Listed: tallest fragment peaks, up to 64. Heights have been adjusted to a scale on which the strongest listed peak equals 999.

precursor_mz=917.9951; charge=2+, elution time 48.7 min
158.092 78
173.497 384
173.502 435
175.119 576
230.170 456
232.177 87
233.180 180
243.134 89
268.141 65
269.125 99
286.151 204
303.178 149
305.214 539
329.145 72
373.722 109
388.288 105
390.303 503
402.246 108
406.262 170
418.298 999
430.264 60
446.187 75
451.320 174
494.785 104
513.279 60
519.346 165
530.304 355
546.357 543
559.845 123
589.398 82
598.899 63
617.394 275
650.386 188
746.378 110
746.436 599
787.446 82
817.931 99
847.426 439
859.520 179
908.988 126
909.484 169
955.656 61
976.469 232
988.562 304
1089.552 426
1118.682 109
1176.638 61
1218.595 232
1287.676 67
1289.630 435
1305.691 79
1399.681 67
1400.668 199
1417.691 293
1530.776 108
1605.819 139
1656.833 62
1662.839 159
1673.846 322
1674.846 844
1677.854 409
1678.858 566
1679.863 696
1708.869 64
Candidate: [+304.2071]-LQAELETSEQVQR
Certainty: 0.99
Lower-ranked matches: none in contention
Modifications: a TMTpro tag on the N-terminus
Elemental formula: C71[13C]7H132N20[15N]2O28
Mass error: -0.0 ppm
Explained intensity: 57%
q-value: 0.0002
Protein: Rab GTPase-binding effector protein 2 (Rabep2, Q62835)
Protein positions: 499-511
Species: Rattus norvegicus
Order not shown by the fragments: none
Fragment annotation: 418.298 b(1); 746.436 b(4); 175.119 y(1); 546.357 b(2); 305.214 cleaved tag; 390.303 a(1); 847.426 y(7); 1289.630 y(11); 1089.552 y(9); 530.304 y(4); 988.562 b(6); 1417.691 y(12); 617.394 b(3); 1218.595 y(10); 976.469 y(8); 286.151 y(2)-NH3; 1400.668 y(12)-NH3; 859.520 b(5); 909.484 parent-NH3++; 303.178 y(2); 908.988 parent-H2O++; 746.378 y(6); 402.246 y(3); 243.134 EL internal; 589.398 a(3); 1305.691 b(9); 158.092 y(1)-NH3; 446.187 TSEQ internal; 329.145 QAE internal; 1287.676 b(9)-H2O; 1399.681 y(12)-H2O; 1176.638 b(8); 513.279 y(4)-NH3

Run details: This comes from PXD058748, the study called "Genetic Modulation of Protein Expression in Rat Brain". Material from Rattus norvegicus was analysed. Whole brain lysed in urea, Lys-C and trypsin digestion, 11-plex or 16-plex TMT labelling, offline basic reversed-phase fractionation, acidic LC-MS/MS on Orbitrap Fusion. The sample: material: whole brain. The enzyme used for digestion was trypsin. Which instrument and fragmentation? Orbitrap Fusion and HCD.